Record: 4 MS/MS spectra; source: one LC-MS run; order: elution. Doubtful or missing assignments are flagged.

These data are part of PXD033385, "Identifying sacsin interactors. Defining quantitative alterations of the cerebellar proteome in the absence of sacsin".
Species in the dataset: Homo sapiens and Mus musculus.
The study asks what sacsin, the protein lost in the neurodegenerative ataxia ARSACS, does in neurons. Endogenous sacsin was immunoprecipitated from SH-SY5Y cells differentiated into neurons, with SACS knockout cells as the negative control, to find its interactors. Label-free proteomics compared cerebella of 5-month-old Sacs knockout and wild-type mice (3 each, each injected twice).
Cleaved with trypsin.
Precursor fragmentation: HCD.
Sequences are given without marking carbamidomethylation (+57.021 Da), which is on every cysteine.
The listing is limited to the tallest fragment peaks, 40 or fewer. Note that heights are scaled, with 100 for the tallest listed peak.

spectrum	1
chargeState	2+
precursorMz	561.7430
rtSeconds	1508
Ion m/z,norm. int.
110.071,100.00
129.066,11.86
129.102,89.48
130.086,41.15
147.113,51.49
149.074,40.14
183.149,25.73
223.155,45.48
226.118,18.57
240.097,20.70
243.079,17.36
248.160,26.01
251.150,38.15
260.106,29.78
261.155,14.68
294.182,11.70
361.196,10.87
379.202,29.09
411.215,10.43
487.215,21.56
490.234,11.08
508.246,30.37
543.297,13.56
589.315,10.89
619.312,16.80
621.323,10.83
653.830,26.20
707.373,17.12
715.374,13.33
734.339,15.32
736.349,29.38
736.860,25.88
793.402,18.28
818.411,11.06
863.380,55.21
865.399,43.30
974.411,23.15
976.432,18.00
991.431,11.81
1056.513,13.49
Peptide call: MQEDIE[Dehydrated]M[Oxidation]TK
How sure: likely
Could also be: MQEDIEM[Oxidation]T[Dehydrated]K (unlikely)
The site of the modification is ambiguous.
Identified fragments, assuming the first:
147.113	y1
248.160	y2
619.312	y5
734.339	y6
863.380	y7
991.431	y8
260.106	b2
129.102	y1-H2O
130.086	y1-NH3
974.411	y8-NH3
487.215	y8-H2O 2+
243.079	b2-NH3

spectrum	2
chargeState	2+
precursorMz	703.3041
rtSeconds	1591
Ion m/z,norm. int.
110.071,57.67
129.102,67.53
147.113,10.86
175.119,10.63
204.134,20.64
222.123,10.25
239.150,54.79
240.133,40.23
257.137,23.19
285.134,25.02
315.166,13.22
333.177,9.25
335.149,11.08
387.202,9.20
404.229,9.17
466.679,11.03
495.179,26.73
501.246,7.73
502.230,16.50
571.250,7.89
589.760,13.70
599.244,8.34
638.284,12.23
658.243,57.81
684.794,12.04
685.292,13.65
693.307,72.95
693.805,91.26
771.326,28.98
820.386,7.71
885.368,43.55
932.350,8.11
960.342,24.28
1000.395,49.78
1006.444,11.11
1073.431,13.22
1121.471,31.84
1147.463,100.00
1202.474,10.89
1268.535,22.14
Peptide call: HFDADGN[Ammonia-loss]GYIEGK
How sure: likely
Identified fragments:
147.113	y1
204.134	y2
333.177	y3
820.386	y8
1006.444	y10
1121.471	y11
1268.535	y12
285.134	b2
960.342	b9
1073.431	b10
1202.474	b11
129.102	y1-H2O
315.166	y3-H2O
257.137	a2
932.350	a9
110.071	imm. H

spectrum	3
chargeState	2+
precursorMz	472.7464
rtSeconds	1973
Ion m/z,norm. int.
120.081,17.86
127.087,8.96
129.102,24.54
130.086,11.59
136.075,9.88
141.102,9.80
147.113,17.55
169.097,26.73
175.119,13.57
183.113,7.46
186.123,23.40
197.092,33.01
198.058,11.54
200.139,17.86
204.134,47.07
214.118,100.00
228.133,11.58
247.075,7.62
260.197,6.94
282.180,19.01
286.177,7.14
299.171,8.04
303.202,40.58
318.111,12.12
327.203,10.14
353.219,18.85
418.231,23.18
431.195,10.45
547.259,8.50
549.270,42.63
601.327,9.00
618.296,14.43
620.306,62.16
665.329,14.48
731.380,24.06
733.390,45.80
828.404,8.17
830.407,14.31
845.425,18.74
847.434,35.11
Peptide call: VNLAM[Oxidation]D[Dehydrated]VGK
How sure: probable
Identified fragments:
147.113	y1
204.134	y2
303.202	y3
547.259	y5
618.296	y6
731.380	y7
845.425	y8
214.118	b2
327.203	b3
129.102	y1-H2O
130.086	y1-NH3
286.177	y3-NH3
828.404	y8-NH3
197.092	b2-NH3
186.123	a2
200.139	internal NL-CO
228.133	internal NL
299.171	internal NLA

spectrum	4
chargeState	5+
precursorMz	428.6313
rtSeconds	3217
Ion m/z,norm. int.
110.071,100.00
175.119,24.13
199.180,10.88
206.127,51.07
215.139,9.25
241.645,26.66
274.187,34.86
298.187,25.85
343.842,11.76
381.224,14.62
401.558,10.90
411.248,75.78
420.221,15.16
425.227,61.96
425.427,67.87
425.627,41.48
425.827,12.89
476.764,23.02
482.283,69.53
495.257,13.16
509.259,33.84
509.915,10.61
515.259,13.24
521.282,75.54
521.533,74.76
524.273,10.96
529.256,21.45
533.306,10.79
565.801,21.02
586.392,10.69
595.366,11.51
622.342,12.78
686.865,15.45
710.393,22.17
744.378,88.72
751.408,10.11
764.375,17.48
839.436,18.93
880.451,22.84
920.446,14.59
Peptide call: GQ[Ammonia-loss]LRLEQEHLLEDIAHVR
How sure: unlikely
Could also be: GQLRLEQ[Ammonia-loss]EHLLEDIAHVR (unlikely)
The site of the modification is ambiguous.
Identified fragments, assuming the first:
175.119	y1
274.187	y2
411.248	y3
206.127	y3 2+
482.283	y4
241.645	y4 2+
595.366	y5
298.187	y5 2+
710.393	y6
839.436	y7
420.221	y7 2+
476.764	y8 2+
533.306	y9 2+
401.558	y10 3+
920.446	b8-NH3
529.256	b9-NH3 2+
764.375	b13-NH3 2+
425.227	parent-NH3 5+
381.224	internal Q[Ammonia-loss]LR
110.071	imm. H
425.427	parent-NH3 5+ isotope
425.627	parent-NH3 5+ 2nd isotope
425.827	parent-NH3 5+ 3rd isotope